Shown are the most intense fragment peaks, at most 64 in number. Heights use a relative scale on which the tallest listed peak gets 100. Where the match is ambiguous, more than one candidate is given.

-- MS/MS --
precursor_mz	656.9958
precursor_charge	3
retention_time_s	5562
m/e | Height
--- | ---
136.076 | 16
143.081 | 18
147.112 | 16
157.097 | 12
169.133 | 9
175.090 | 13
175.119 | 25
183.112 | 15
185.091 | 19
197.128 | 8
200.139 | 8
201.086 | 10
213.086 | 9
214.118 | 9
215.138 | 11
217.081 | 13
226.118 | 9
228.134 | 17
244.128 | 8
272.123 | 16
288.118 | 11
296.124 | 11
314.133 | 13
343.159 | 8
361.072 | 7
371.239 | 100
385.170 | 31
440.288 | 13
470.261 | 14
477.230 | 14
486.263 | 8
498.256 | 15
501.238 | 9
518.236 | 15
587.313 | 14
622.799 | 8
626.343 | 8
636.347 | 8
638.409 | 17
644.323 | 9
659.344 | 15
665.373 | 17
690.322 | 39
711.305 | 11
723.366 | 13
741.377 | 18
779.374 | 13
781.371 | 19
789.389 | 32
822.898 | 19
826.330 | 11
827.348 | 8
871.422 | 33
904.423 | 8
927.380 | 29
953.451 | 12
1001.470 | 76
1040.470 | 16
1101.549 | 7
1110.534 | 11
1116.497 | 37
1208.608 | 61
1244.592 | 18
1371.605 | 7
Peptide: GAVPSEALKDPDVCTDPVR (confidence 0.99)
Molecular formula: C83H137N23O30S; Cleavages seen: 13 of 18; Observed mass: 1967.966 Da; Order not shown by the fragments: G1-V3, E6-L8, P17-V18
Labelled peaks: int PS-CO (157.097), int VP-CO (169.133), y1 (175.119), int PS (185.091), int VP (197.128), a3 (200.139), int EA (201.086), int DP (213.086), int SE (217.081), b3 (228.134), int KD (244.128), int SEA (288.118), int PSE-H2O (296.124), int PSE (314.133), y3 (371.239), int PSEA (385.170), y4 (486.263), int PSEAL (498.256), y9++ (501.238), y5 (587.313), y11++ (622.799), y6 (690.322), y14++ (779.374), y7 (789.389), y15++ (822.898), y16++ (871.422), y8 (904.423), y9 (1001.470), y10 (1116.497), y11 (1244.592)

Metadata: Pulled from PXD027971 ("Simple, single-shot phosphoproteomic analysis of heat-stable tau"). Organisms in this study: Macaca mulatta and Rattus norvegicus. The sample: material: dorsolateral prefrontal cortex; time: 19.5 years of age; age group: aged, low tau phosphorylation; extract: heat-stable fraction, total lysate (unenriched). Protease: trypsin. Tandem mass spectra were obtained on Q Exactive.